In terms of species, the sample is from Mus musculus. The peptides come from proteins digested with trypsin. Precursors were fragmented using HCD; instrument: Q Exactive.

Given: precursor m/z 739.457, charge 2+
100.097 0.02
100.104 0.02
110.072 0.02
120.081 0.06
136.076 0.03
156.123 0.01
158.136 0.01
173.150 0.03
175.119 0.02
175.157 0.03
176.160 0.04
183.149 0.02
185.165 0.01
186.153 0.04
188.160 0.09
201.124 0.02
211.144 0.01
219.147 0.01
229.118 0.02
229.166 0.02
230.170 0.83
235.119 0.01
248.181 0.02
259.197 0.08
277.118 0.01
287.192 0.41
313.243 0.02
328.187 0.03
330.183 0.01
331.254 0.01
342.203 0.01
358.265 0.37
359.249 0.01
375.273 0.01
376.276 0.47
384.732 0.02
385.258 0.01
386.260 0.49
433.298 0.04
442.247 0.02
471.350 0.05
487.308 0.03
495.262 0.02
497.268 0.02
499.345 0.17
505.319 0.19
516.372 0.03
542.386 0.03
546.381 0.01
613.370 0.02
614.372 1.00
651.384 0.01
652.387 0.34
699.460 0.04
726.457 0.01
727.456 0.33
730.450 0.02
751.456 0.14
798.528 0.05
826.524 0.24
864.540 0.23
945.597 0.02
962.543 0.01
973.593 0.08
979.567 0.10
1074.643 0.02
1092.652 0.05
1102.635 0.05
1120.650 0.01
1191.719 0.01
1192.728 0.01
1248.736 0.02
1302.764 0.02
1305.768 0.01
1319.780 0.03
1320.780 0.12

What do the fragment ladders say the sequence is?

From precursor m/z 739.457 and charge 2+, the neutral mass comes to 1476.899 Da.

y ladder from the C-terminus, baseline water + proton = 19.018:
y1 376.276: +357.258 = K(+229.16)
y2 505.319: +129.043 = E
y3 652.387: +147.068 = F
y4 751.456: +99.069 = V
y5 864.540: +113.084 = L/I
y6 979.567: +115.027 = D
y7 1092.652: +113.085 = L/I
y8 1191.719: +99.067 = V
Last y -> MH+ (whole peptide): 286.19 = G with the terminal +229.16

We read the b series from the N-terminus, starting from a proton (1.007):
b1 287.192: +286.185 = G with the terminal +229.16
b2 386.260: +99.068 = V
b3 499.345: +113.085 = L/I
b4 614.372: +115.027 = D
b5 727.456: +113.084 = L/I
b6 826.524: +99.068 = V
b7 973.593: +147.069 = F
b8 1102.635: +129.042 = E
What is left from the last b ion to MH+ less water: 357.26 = K(+229.16)

The match is the peptide [+229.1629]-GVIDLVFEK[+229.1629]. Its calculated mass is 1476.896 Da. These steps cannot tell L from I.

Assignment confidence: 99%
Fragment assignments: 376.276 (y1 +K[+229.1629]), 505.319 (y2 +E), 652.387 (y3 +F), 751.456 (y4 +V), 864.540 (y5 +L), 979.567 (y6 +D), 1092.652 (y7 +I), 1191.719 (y8 +V), 287.192 (b1 +[+229.1629]-G), 386.260 (b2 +V), 499.345 (b3 +I), 614.372 (b4 +D), 727.456 (b5 +L), 826.524 (b6 +V), 973.593 (b7 +F), 1102.635 (b8 +E), 359.249 (y1-NH3), 487.308 (y2-H2O), 962.543 (y6-NH3), 1074.643 (y7-H2O), 259.197 (a1), 358.265 (a2), 471.350 (a3), 699.460 (a5), 798.528 (a6), 945.597 (a7), 730.450 (prec-H2O^2+), 201.124 (internal-ID-CO), 229.118 (internal-ID), 277.118 (internal-FE), 328.187 (internal-VID), 342.203 (internal-IDL), 120.081 (imm F), 230.170 (tag ion), 1192.728 (y8 M+1)